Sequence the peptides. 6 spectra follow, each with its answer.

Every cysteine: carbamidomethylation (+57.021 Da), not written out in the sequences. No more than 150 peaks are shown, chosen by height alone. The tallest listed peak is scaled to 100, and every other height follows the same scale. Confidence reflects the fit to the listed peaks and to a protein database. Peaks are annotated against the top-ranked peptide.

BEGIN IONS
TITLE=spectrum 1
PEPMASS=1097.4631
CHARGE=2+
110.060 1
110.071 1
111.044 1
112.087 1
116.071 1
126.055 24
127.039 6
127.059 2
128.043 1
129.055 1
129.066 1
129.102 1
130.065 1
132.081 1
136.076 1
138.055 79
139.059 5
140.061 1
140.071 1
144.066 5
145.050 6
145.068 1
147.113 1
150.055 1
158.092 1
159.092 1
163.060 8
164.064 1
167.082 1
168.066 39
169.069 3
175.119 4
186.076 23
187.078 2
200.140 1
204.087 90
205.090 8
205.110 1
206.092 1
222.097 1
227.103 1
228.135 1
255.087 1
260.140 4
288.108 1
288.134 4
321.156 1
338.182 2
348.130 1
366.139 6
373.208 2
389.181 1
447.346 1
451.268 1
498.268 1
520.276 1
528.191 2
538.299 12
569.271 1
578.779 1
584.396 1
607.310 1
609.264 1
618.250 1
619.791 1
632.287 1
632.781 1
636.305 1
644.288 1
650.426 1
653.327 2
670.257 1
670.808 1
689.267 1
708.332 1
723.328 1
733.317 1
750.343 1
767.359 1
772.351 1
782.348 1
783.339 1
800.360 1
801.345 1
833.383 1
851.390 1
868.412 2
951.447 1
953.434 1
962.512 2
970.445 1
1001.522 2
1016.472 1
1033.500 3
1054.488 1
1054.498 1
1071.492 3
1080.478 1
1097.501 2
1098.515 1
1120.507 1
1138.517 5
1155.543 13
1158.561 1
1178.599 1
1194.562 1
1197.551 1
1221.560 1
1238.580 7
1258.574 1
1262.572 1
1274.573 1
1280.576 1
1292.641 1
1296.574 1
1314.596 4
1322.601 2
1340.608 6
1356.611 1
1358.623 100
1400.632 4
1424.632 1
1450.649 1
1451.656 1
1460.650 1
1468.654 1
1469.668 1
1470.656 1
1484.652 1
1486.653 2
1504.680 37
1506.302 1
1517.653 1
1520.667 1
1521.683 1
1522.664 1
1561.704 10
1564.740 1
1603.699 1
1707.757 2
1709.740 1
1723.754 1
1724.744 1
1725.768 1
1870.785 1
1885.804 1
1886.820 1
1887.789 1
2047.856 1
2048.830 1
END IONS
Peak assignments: imm. R-NH3 (112.087), ox HexNAc fragment (138.055), ox HexNAc fragment isotope (139.059), ox HexNAc fragment 2nd isotope (140.061), ox HexNAc fragment (144.066), ox HexNAc fragment isotope (145.068), ox HexNAc-2H2O (168.066), ox HexNAc-2H2O isotope (169.069), y1+ (175.119), ox HexNAc-H2O (186.076), ox HexNAc-H2O isotope (187.078), ox HexNAc (204.087), ox HexNAc isotope (205.090), ox HexNAc 2nd isotope (206.092), a2+ (260.140), b2+ (288.134), y2+ (338.182), ox HexHexNAc (366.139), ox Hex2HexNAc (528.191), y4+ (538.299), y5+ (653.327), y7+ (868.412), Y0+ (1155.543), Y1+ (1358.623), Y1+Fuc+ (1504.680), Y2+ (1561.704), Y2+Fuc+ (1707.757)
Proposed peptide: TWTN(HexNAc2Hex3Fuc1)DSIYR
Confidence: 0.90
Molecular formula: C91H140N16O46 | Precursor mass error: +0.4 ppm | Precursor neutral mass: 2192.912 Da

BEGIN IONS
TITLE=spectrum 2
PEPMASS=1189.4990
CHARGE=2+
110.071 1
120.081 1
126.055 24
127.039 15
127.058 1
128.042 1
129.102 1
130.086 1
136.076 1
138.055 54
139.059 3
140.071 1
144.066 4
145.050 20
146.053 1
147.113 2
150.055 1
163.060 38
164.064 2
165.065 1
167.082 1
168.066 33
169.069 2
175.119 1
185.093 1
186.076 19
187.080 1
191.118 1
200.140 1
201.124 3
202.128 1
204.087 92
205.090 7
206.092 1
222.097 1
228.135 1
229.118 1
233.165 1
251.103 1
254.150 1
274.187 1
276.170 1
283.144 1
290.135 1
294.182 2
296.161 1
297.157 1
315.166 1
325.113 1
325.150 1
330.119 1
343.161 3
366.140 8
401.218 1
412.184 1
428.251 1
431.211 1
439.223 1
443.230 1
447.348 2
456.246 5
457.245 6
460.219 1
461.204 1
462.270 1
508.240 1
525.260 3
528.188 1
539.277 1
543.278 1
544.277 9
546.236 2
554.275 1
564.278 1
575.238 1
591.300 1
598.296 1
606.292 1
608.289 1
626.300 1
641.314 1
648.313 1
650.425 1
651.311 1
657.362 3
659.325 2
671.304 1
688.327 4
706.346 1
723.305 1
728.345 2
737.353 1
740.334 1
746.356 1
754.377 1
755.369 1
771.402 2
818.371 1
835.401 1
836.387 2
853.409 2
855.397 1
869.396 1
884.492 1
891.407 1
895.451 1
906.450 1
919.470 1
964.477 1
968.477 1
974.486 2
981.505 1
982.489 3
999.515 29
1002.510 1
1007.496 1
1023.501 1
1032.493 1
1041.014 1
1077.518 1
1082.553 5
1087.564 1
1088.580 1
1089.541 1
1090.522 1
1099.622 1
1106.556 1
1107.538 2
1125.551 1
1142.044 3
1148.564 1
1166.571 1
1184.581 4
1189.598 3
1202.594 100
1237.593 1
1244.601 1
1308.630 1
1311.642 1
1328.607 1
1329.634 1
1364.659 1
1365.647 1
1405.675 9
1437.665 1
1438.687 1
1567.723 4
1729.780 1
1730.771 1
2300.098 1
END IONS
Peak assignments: imm. F (120.081), y1-H2O+ (129.102), ox HexNAc fragment (138.055), ox HexNAc fragment isotope (139.059), ox HexNAc fragment (144.066), y1+ (147.113), ox HexNAc-2H2O (168.066), ox HexNAc-2H2O isotope (169.069), ox HexNAc-H2O (186.076), ox HexNAc-H2O isotope (187.080), int(IN-CO) (200.140), a2+ (201.124), a2+ isotope (202.128), ox HexNAc (204.087), ox HexNAc isotope (205.090), ox HexNAc 2nd isotope (206.092), int(IN) (228.135), b2+ (229.118), int(SY) (251.103), y2-H2O+ (276.170), y2+ (294.182), int(NLS-H2O) (297.157), int(NLS) (315.166), b3+ (343.161), ox HexHexNAc (366.140), a4+ (428.251), b4+ (456.246), y3+ (457.245), ox Hex2HexNAc (528.188), b5+ (543.278), y4+ (544.277), y5+ (657.362), b6-H2O+ (688.327), b6+ (706.346), y6+ (771.402), b7-NH3+ (836.387), b7+ (853.409), Y0+ (999.515), Y1+ (1202.594), Y2+ (1405.675), Y3+ (1567.723)
Proposed peptide: DIN(HexNAc2Hex6)LSYFK
Confidence: 0.90
Molecular formula: C99H156N12O54 | Precursor mass error: +0.2 ppm | Precursor neutral mass: 2376.983 Da

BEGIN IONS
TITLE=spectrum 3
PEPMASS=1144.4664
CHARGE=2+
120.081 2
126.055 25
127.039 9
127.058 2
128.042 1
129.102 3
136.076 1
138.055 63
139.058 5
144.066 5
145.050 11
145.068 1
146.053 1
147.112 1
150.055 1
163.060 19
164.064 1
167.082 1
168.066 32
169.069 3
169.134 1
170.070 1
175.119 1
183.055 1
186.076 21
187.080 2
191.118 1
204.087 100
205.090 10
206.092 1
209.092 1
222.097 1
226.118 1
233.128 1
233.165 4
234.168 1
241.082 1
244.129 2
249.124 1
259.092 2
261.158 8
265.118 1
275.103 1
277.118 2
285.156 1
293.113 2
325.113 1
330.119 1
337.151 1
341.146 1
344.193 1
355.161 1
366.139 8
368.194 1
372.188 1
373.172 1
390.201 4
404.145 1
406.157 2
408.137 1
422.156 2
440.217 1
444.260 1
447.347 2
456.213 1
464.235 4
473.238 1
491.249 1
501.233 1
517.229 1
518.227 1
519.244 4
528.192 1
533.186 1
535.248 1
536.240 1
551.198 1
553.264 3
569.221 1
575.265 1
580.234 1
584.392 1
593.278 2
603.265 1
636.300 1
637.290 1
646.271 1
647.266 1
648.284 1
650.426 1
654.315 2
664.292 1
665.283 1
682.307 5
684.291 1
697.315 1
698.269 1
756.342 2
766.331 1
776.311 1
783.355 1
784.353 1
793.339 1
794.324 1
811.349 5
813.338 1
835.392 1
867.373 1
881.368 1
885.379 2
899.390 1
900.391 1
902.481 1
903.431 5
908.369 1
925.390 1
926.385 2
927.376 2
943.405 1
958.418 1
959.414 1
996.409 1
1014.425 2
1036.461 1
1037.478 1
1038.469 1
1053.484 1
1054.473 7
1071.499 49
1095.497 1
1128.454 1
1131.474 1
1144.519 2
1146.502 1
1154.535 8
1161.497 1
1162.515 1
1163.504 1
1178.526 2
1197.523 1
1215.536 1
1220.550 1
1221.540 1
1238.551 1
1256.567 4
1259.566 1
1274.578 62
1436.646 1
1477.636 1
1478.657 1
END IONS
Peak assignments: imm. F (120.081), y1-H2O+ (129.102), imm. Y (136.076), ox HexNAc fragment (138.055), ox HexNAc fragment isotope (139.058), ox HexNAc fragment (144.066), ox HexNAc fragment isotope (145.068), ox HexNAc-2H2O (168.066), ox HexNAc-2H2O isotope (169.069), ox HexNAc-2H2O 2nd isotope (170.070), ox HexNAc-H2O (186.076), ox HexNAc-H2O isotope (187.080), ox HexNAc (204.087), ox HexNAc isotope (205.090), ox HexNAc 2nd isotope (206.092), a2+ (233.165), a2+ isotope (234.168), int(EE-H2O) (241.082), y2-NH3+ (244.129), int(FE-CO) (249.124), int(EE) (259.092), b2+ (261.158), int(EY-CO) (265.118), int(EY-H2O) (275.103), int(FE) (277.118), int(EY) (293.113), ox HexHexNAc (366.139), b3-H2O+ (372.188), b3+ (390.201), int(EEY-H2O) (404.145), int(FEE) (406.157), int(EEY) (422.156), a4+ (491.249), b4+ (519.244), ox Hex2HexNAc (528.192), y4-H2O+ (535.248), y4-NH3+ (536.240), int(EEYE) (551.198), y4+ (553.264), int(FEEY) (569.221), a5+ (654.315), b5+ (682.307), a6+ (783.355), y6-NH3+ (794.324), b6+ (811.349), b7-NH3+ (908.369), Y0+ (1071.499), Y1+ (1274.578)
Proposed peptide: LFEEYEN(HexNAc2Hex5)K
Confidence: 0.90
Molecular formula: C95H146N12O52 | Precursor mass error: +1.5 ppm | Precursor neutral mass: 2286.918 Da

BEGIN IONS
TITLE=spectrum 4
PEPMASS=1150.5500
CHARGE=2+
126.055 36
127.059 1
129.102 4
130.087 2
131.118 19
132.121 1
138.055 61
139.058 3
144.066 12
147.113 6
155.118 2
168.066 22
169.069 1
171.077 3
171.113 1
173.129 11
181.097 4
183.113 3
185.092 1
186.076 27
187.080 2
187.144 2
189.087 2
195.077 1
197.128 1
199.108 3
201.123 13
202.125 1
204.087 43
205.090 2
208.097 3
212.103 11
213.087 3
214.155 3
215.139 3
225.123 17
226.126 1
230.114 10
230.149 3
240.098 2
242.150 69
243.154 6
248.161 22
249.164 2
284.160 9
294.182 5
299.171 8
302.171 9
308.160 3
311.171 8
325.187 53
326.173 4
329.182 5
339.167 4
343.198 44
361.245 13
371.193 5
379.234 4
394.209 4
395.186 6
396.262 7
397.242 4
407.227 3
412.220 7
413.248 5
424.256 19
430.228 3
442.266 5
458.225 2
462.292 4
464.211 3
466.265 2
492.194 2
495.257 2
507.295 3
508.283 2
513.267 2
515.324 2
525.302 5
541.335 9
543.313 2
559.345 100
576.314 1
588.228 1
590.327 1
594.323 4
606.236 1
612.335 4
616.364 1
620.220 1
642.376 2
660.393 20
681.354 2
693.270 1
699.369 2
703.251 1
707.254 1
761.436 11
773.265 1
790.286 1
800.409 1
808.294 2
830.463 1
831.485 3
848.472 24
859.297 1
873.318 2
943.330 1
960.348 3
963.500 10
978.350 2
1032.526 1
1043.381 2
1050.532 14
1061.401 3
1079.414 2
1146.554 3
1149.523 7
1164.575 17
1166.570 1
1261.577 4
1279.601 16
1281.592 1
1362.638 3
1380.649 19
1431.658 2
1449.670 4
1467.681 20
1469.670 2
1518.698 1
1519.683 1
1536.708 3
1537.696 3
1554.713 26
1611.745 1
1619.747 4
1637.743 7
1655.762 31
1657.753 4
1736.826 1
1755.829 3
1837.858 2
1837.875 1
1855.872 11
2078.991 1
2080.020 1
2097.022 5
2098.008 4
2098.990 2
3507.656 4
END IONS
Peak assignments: y1-H2O+ (129.102), y1-NH3+ (130.087), ox HexNAc fragment (138.055), ox HexNAc fragment isotope (139.058), ox HexNAc fragment (144.066), y1+ (147.113), ox HexNAc-2H2O (168.066), ox HexNAc-2H2O isotope (169.069), int(TS-H2O) (171.077), int(TP-CO) (171.113), int(TV-CO) (173.129), int(TP-H2O) (181.097), int(TV-H2O) (183.113), ox HexNAc-H2O (186.076), ox HexNAc-H2O isotope (187.080), int(TL-CO) (187.144), int(TS) (189.087), int(TL-H2O) (197.128), int(TP) (199.108), int(TV) (201.123), int(TV) isotope (202.125), ox HexNAc (204.087), ox HexNAc isotope (205.090), int(QT-H2O) (212.103), a2+ (214.155), int(TL) (215.139), b2-NH3+ (225.123), b2-NH3+ isotope (226.126), int(QT) (230.114), y2-H2O+ (230.149), b2+ (242.150), b2+ isotope (243.154), y2+ (248.161), y2+ isotope (249.164), int(TVT-H2O) (284.160), int(TVT) (302.171), int(QTV-H2O) (311.171), b3-H2O+ (325.187), b3-NH3+ (326.173), int(QTV) (329.182), b3+ (343.198), y3+ (361.245), b4-H2O+ (424.256), int(QTVT) (430.228), b4+ (442.266), y4+ (462.292), b5-H2O+ (525.302), y5-H2O+ (541.335), b5+ (543.313), y5+ (559.345), b6-H2O+ (612.335), y6-H2O+ (642.376), y6+ (660.393), y7+ (761.436), y8+ (848.472), y9+ (963.500), y10+ (1050.532), y11-H2O+ (1146.554), y11+ (1164.575), y12+ (1279.601), y13-H2O+ (1362.638), y13+ (1380.649), y14-H2O+ (1449.670), y14+ (1467.681), y15-H2O+ (1536.708), y15-NH3+ (1537.696), y15+ (1554.713), y16-H2O+ (1637.743), y16+ (1655.762), y18+ (1855.872), Y0+ (2097.022), Y0+ isotope (2098.008)
Proposed peptide: IQTVTSSTDNSDSTTPTLTK with O-linked sugar of composition HexNAc1 (+203.079 Da); the site is not settled
Confidence: 0.90
Precursor neutral mass: 2299.085 Da

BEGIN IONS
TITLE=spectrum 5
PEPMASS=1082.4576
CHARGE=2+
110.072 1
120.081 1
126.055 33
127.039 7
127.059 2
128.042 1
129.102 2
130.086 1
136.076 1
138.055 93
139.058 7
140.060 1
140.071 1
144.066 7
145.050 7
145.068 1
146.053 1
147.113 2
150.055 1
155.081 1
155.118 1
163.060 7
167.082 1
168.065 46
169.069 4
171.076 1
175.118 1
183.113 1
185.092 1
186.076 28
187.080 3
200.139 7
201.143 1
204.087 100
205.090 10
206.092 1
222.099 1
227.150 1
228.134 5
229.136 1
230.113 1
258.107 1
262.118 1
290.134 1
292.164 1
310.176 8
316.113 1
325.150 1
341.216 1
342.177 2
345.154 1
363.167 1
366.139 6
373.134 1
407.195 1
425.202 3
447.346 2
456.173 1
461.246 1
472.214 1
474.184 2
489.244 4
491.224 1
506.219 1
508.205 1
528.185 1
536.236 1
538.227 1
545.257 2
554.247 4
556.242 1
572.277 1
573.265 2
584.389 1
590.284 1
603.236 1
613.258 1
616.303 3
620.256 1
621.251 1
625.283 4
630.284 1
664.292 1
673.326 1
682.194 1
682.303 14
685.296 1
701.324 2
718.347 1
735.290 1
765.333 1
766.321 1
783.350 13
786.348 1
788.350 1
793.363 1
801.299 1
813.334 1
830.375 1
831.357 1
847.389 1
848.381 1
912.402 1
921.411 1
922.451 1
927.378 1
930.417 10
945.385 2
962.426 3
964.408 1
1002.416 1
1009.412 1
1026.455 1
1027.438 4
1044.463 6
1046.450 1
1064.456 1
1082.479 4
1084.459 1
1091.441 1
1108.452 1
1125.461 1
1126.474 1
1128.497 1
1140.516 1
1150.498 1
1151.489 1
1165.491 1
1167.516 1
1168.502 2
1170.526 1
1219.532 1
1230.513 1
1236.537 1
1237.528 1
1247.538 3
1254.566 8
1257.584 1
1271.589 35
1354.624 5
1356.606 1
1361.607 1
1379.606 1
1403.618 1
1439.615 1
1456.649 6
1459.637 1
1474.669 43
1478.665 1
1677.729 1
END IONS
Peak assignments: y1-H2O+ (129.102), ox HexNAc fragment (138.055), ox HexNAc fragment isotope (139.058), ox HexNAc fragment 2nd isotope (140.060), ox HexNAc fragment (144.066), ox HexNAc fragment isotope (145.068), y1+ (147.113), ox HexNAc-2H2O (168.065), ox HexNAc-2H2O isotope (169.069), ox HexNAc-H2O (186.076), ox HexNAc-H2O isotope (187.080), a2+ (200.139), a2+ isotope (201.143), ox HexNAc (204.087), ox HexNAc isotope (205.090), ox HexNAc 2nd isotope (206.092), b2+ (228.134), b2+ isotope (229.136), int(TGA) (230.113), int(GAE) (258.107), int(NF) (262.118), y2-H2O+ (292.164), y2+ (310.176), int(AED) (316.113), b3-NH3+ (325.150), b3+ (342.177), int(NFT-H2O) (345.154), int(NFT) (363.167), ox HexHexNAc (366.139), int(GAED) (373.134), y3-H2O+ (407.195), y3+ (425.202), b4+ (489.244), y4-H2O+ (536.236), y4+ (554.247), b5-NH3+ (573.265), y5+ (625.283), y6+ (682.303), b7-NH3+ (701.324), b7+ (718.347), y7+ (783.350), b8-NH3+ (830.375), y8-H2O+ (912.402), y8+ (930.417), b9+ (962.426), y9-NH3+ (1027.438), y9+ (1044.463), b10-NH3+ (1108.452), Y0+ (1271.589), Y1+ (1474.669)
Proposed peptide: NLN(HexNAc2Hex3)FTGAEDYK
Confidence: 0.90
Molecular formula: C90H138N16O45 | Precursor mass error: +0.2 ppm | Precursor neutral mass: 2162.901 Da

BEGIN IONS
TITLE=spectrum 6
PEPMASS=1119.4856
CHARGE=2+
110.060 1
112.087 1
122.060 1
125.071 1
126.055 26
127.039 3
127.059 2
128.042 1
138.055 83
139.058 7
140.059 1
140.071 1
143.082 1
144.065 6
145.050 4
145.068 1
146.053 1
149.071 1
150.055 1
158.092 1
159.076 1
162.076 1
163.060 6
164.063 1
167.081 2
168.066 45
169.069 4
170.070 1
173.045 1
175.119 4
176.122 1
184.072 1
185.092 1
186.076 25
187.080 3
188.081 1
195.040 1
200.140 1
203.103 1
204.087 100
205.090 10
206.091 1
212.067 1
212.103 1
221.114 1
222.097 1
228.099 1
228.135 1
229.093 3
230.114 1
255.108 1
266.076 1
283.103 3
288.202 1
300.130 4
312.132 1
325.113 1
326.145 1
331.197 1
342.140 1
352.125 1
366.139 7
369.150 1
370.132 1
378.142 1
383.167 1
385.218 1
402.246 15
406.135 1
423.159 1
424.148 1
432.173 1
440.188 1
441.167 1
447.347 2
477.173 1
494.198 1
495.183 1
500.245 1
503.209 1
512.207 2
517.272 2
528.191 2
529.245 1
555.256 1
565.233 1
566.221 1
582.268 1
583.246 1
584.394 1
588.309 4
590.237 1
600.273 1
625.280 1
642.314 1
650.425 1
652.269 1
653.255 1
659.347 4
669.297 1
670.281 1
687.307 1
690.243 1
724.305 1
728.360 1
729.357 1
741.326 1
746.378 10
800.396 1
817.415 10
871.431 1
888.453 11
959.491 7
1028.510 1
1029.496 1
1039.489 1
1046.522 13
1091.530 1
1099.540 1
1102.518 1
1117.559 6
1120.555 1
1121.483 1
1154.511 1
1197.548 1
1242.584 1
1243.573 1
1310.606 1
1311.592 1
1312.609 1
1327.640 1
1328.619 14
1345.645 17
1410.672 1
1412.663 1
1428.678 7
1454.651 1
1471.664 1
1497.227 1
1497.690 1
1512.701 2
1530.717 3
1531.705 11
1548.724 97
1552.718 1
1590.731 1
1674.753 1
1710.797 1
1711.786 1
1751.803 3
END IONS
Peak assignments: imm. R-NH3 (112.087), ox HexNAc fragment (138.055), ox HexNAc fragment isotope (139.058), int(AA) (143.082), ox HexNAc fragment (144.065), ox HexNAc fragment isotope (145.068), int(AS) (159.076), ox HexNAc-2H2O (168.066), ox HexNAc-2H2O isotope (169.069), ox HexNAc-2H2O 2nd isotope (170.070), y1+ (175.119), y1+ isotope (176.122), ox HexNAc-H2O (186.076), ox HexNAc-H2O isotope (187.080), ox HexNAc-H2O 2nd isotope (188.081), int(NL-CO) (200.140), ox HexNAc (204.087), ox HexNAc isotope (205.090), ox HexNAc 2nd isotope (206.091), b2-NH3+ (212.067), int(ASA-H2O) (212.103), int(NL) (228.135), b2+ (229.093), int(ASA) (230.114), b3-NH3+ (283.103), y2+ (288.202), b3+ (300.130), ox HexHexNAc (366.139), y3-NH3+ (385.218), y3+ (402.246), b6-NH3+ (512.207), y4+ (517.272), ox Hex2HexNAc (528.191), b7-NH3+ (583.246), y5+ (588.309), y6+ (659.347), y7+ (746.378), y8+ (817.415), y9+ (888.453), y10+ (959.491), y11+ (1046.522), y12+ (1117.559), Y0+ (1345.645), Y1+ (1548.724), Y2+ (1751.803)
Proposed peptide: NN(HexNAc2Hex3)ASAAASAADNLR
Confidence: 0.90
Molecular formula: C86H144N22O47 | Precursor mass error: +0.5 ppm | Precursor neutral mass: 2236.957 Da

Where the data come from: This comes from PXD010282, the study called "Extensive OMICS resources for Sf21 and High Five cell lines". Species in the dataset: Spodoptera frugiperda and Trichoplusia ni. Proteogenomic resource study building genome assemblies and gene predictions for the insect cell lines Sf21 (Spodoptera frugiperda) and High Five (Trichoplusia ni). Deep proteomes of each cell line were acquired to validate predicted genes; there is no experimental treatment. Proteolysis: trypsin. Processing: isotope clusters collapsed and converted to charge 1; other peaks left as measured.